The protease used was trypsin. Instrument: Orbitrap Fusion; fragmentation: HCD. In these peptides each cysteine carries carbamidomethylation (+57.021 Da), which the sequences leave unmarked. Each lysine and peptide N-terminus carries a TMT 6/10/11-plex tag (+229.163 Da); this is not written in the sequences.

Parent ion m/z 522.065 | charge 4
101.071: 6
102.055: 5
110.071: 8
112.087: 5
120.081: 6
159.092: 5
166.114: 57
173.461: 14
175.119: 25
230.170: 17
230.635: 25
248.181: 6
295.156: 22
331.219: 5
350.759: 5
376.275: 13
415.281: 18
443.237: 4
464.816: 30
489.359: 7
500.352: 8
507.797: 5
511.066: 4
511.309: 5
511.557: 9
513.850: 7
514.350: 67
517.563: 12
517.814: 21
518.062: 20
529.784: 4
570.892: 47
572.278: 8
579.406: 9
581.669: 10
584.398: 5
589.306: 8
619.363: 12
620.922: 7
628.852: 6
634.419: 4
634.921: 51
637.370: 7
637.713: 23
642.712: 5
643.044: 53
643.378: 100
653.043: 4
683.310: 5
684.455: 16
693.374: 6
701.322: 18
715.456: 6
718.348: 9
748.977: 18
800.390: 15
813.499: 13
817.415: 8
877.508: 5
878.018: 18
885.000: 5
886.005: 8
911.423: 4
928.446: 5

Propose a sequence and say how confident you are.
LKEVVLQVEEERR, probability 99%

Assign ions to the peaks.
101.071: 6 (imm Q)
102.055: 5 (imm E)
110.071: 8 (unassigned)
112.087: 5 (imm R-NH3)
120.081: 6 (unassigned)
159.092: 5 (unassigned)
166.114: 57 (y2^2)
173.461: 14 (unassigned)
175.119: 25 (y1)
230.170: 17 (tag ion)
230.635: 25 (y3^2)
248.181: 6 (unassigned)
295.156: 22 (y4^2)
331.219: 5 (y2)
350.759: 5 (b2^2)
376.275: 13 (unassigned)
415.281: 18 (b3^2)
443.237: 4 (y3-NH3)
464.816: 30 (b4^2)
489.359: 7 (unassigned)
500.352: 8 (unassigned)
507.797: 5 (unassigned)
511.066: 4 (unassigned)
511.309: 5 (unassigned)
511.557: 9 (unassigned)
513.850: 7 (unassigned)
514.350: 67 (b5^2)
517.563: 12 (prec-H2O^4)
517.814: 21 (prec-NH3^4)
518.062: 20 (prec-NH3^4 isotope)
529.784: 4 (y8^2)
570.892: 47 (b6^2)
572.278: 8 (y4-NH3)
579.406: 9 (unassigned)
581.669: 10 (y12^3)
584.398: 5 (unassigned)
589.306: 8 (y4)
619.363: 12 (unassigned)
620.922: 7 (unassigned)
628.852: 6 (y10^2)
634.419: 4 (unassigned)
634.921: 51 (b7^2)
637.370: 7 (unassigned)
637.713: 23 (b12^3)
642.712: 5 (unassigned)
643.044: 53 (unassigned)
643.378: 100 (unassigned)
653.043: 4 (unassigned)
683.310: 5 (unassigned)
684.455: 16 (b8^2)
693.374: 6 (y11^2)
701.322: 18 (y5-NH3)
715.456: 6 (unassigned)
718.348: 9 (y5)
748.977: 18 (b9^2)
800.390: 15 (y6-NH3)
813.499: 13 (b10^2)
817.415: 8 (y6)
877.508: 5 (unassigned)
878.018: 18 (b11^2)
885.000: 5 (unassigned)
886.005: 8 (unassigned)
911.423: 4 (unassigned)
928.446: 5 (y7-NH3)

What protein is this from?
Myosin-14 (MYH14, Q7Z406), residues 1868 to 1880.

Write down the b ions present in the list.
b2, b3, b4, b5, b6, b7, b8, b9, b10, b11 and b12.

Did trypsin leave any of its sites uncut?
2 altogether: after K2 and R12.